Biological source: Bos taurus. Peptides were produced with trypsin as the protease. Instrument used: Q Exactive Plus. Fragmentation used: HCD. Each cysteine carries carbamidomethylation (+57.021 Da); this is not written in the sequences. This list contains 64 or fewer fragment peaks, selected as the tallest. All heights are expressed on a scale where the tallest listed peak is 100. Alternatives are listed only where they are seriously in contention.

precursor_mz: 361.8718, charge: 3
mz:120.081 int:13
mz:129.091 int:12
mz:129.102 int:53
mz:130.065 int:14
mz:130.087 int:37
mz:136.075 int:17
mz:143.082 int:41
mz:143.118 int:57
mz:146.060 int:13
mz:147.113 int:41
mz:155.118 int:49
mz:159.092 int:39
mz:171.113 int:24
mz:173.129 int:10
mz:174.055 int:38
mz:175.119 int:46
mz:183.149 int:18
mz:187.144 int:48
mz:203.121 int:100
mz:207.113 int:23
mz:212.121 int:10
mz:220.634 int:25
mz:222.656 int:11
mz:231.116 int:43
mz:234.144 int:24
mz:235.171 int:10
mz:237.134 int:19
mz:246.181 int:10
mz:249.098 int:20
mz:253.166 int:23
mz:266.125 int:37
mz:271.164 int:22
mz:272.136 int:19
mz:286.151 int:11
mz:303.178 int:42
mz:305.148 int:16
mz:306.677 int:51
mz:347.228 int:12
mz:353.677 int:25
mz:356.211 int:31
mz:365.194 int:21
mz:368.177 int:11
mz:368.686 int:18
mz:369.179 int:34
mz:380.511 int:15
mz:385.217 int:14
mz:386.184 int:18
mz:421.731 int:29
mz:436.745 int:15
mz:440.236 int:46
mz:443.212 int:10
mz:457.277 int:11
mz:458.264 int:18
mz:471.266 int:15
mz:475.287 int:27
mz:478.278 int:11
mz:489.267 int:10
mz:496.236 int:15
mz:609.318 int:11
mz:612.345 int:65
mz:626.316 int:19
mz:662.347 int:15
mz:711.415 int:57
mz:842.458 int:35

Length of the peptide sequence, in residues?
A total of 10 residues.

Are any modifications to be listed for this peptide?
Negative.

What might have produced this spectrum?
AAVMVHQLSK (prob. 0.99)

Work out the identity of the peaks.
129.102 → y1-18
130.087 → y1-17
143.082 → b2
147.113 → y1
234.144 → y2
306.677 → y5^2
347.228 → y3
356.211 → y6^2
365.194 → internal-VHQ
368.177 → internal-MVH
421.731 → y7^2
457.277 → y4-18
458.264 → y4-17
471.266 → y8^2
475.287 → y4
478.278 → internal-VHQL
496.236 → internal-MVHQ
609.318 → b6
612.345 → y5
711.415 → y6
842.458 → y7

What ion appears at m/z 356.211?
m/z 356.211 is y6^2: the last 6 residues (VHQLSK), charge 2+.